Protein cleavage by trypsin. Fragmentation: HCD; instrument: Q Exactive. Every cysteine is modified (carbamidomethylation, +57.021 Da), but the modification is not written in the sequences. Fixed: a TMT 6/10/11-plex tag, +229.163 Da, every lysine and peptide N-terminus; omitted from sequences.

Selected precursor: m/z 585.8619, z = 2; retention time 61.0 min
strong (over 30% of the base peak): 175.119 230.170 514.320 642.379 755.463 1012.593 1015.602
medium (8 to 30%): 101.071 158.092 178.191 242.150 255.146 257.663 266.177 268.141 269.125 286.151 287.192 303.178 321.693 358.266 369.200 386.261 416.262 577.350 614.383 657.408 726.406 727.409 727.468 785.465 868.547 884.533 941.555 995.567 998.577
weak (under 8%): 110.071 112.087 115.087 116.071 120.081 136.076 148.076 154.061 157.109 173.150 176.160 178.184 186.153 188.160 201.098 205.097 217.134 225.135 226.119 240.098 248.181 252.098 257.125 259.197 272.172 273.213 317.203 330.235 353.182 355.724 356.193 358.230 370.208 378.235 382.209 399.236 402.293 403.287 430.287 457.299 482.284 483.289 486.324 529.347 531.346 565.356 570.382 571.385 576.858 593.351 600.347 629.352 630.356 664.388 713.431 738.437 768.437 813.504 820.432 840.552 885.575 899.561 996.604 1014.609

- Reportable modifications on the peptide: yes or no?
  Modifications to report: none.

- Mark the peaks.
  * 101.071 = imm Q
* 112.087 = imm R-NH3
* 157.109 = y1-H2O
* 158.092 = y1-NH3
* 175.119 = y1
* 230.170 = whole tag
* 242.150 = internal QL
* 257.125 = internal QQ
* 259.197 = a1
* 286.151 = y2-NH3
* 287.192 = b1
* 303.178 = y2
* 356.193 = internal VQQ
* 358.266 = a2
* 370.208 = internal QQL
* 386.261 = b2
* 399.236 = y3-NH3
* 416.262 = y3
* 486.324 = a3
* 514.320 = b3
* 529.347 = y4
* 576.858 = parent-H2O++
* 577.350 = parent-NH3++
* 614.383 = a4
* 642.379 = b4
* 657.408 = y5
* 727.468 = a5
* 738.437 = b5-NH3
* 755.463 = b5
* 768.437 = y6-NH3
* 785.465 = y6
* 840.552 = a6
* 868.547 = b6
* 884.533 = y7
* 996.604 = b7

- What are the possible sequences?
  GVQQLIQR
Estimated confidence: 99%
Also possible: -

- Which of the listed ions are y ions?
  y1, y2, y3, y4, y5, y6 and y7.

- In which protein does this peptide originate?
  Xaa-Pro aminopeptidase 3 (XPNPEP3, Q9NQH7), residues 235 to 242.